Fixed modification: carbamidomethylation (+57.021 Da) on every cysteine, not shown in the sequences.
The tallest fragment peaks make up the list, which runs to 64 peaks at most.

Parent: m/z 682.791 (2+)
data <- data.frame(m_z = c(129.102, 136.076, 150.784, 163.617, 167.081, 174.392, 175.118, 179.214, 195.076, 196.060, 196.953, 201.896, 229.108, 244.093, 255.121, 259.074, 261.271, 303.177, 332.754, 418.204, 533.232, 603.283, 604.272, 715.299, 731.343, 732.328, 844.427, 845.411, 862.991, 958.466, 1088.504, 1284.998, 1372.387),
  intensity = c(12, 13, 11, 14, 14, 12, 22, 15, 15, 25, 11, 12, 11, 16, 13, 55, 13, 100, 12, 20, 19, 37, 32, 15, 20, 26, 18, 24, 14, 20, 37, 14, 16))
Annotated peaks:
y1 +R: 175.118
y2 +Q: 303.177
y3 +N(deam): 418.204
y4 +D: 533.232
y5 +A: 604.272
y6 +Q: 732.328
y7 +L: 845.411
y9 +EN: 1088.504
y6-NH3: 715.299
b2-H2O: 259.074
int(EN): 244.093
Proposed peptide: EM(ox)ENLQADN(deam)QR - 98%
PTMs: oxidation on M2 and deamidation on N9
Calculated mass: 1363.5674 Da
Matched intensity: 52%
From protein: ATP synthase subunit b (atpF, A5FL32)
Order not fixed by the main ion series: E1-M2, E3-N4

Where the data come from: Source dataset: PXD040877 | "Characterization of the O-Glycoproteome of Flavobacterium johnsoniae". The analysed material came from Flavobacterium johnsoniae UW101. Proteins were cut into peptides with trypsin. What were the spectra measured on? Orbitrap Fusion Lumos.